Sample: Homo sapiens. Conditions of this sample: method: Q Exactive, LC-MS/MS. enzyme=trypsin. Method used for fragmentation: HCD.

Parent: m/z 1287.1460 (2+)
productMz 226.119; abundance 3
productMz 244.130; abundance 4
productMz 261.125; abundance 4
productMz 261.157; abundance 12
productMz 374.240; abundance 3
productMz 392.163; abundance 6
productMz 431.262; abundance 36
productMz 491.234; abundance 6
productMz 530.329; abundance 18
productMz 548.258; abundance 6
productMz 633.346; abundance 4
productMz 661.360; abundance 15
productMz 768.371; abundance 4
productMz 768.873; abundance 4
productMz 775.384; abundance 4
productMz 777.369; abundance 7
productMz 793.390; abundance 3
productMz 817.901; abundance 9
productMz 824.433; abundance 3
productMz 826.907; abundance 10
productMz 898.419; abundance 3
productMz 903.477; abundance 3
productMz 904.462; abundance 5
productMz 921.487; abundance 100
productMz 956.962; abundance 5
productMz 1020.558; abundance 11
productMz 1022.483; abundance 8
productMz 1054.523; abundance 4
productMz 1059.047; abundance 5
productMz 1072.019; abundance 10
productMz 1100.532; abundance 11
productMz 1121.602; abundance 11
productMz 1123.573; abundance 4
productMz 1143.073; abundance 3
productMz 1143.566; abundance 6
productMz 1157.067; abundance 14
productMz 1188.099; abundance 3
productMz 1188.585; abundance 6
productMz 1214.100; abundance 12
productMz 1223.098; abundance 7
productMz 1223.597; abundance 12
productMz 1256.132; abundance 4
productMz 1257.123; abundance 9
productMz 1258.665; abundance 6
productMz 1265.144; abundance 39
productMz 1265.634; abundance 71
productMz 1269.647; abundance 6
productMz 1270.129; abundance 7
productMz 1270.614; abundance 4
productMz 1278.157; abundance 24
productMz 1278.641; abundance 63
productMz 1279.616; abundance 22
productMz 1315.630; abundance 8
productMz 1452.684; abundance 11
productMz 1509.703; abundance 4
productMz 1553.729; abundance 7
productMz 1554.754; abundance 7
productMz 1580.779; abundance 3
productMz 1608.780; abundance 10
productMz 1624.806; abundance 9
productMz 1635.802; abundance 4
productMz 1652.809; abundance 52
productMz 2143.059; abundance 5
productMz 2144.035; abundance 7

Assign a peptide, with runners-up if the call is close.
TPEELQAERNFHTVPYMVGINK, almost certain

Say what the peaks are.
ion	m/z
y8	921.487
precursor-NH3++	1278.641
b14	1652.809
y4	431.262
precursor-H2O++	1278.157
y5	530.329
b20++	1157.067
y2	261.157
b21++	1214.100
b19++	1100.532
y9	1020.558
b12	1452.684
y10	1121.602
b14++	826.907
b18++	1072.019
b14-H2O++	817.901
a14	1624.806
b17++	1022.483
b11	1315.630
b13++	777.369
b13	1553.729
int(PYM)	392.163
int(VPYM)	491.234
int(PYMVG)	548.258
y11	1258.665
y8-NH3	904.462
b16++	956.962
y18++	1059.047
b18	2143.059
int(PY)	261.125
b13-H2O++ M+1	768.873
b13-H2O++	768.371
y2-NH3	244.130
y19++	1123.573
b9	1054.523
y3	374.240
b8	898.419
y7	824.433
y20++	1188.099

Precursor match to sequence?
m/z (calc) = 1287.1445; error = +1.2 ppm.

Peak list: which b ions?
b8, b9, b11, b12, b13, b14, b16, b17, b18, b19, b20 and b21.

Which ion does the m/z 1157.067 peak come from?
The peak at m/z 1157.067 belongs to b20++, i.e. the first 20 residues (TPEELQAERNFHTVPYMVGI), charge 2+.